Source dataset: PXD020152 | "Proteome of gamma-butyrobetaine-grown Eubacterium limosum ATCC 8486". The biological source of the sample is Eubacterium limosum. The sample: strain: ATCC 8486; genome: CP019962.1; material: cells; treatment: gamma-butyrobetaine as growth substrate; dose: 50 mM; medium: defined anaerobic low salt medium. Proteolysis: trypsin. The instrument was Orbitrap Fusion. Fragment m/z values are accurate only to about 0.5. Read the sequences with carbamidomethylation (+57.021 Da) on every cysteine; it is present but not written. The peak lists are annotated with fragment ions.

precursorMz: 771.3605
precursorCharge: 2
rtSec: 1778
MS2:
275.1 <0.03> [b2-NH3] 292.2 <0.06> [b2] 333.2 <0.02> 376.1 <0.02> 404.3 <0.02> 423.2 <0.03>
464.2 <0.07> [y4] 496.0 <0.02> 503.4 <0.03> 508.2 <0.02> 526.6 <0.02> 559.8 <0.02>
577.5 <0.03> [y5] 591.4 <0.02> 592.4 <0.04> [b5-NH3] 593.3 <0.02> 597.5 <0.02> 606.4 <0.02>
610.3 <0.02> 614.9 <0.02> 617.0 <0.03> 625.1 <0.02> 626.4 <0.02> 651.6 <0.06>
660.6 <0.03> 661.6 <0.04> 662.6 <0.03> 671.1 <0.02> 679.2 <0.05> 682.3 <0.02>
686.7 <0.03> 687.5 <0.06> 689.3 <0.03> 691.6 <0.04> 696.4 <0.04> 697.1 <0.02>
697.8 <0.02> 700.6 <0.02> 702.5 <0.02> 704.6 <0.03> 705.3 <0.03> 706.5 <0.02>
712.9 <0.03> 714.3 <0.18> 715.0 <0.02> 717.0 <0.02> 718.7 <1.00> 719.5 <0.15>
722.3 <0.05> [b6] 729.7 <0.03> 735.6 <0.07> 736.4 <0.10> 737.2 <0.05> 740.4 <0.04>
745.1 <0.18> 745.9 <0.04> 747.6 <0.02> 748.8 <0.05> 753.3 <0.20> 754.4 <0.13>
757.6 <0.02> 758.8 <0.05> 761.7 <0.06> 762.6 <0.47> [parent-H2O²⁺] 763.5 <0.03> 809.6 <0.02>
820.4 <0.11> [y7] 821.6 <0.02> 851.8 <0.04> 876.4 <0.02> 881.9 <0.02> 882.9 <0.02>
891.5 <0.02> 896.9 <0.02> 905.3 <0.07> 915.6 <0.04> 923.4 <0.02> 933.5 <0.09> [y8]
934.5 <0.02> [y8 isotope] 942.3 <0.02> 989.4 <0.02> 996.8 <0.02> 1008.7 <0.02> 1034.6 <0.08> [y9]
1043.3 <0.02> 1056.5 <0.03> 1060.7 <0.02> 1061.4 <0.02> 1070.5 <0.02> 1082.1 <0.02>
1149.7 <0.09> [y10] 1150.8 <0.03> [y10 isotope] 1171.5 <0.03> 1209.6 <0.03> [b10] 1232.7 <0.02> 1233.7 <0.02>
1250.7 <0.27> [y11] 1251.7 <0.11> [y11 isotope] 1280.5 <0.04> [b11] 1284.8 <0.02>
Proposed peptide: YQTDTIDQIMADK
Estimated probability: 99%
Modifications: none
Formula: C65H104N16O25S
Intensity explained: 29%
Backbone bonds with an ion: 9 of 12
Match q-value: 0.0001
Order taken from the database: Y1-Q2, D7-Q8, D12-K13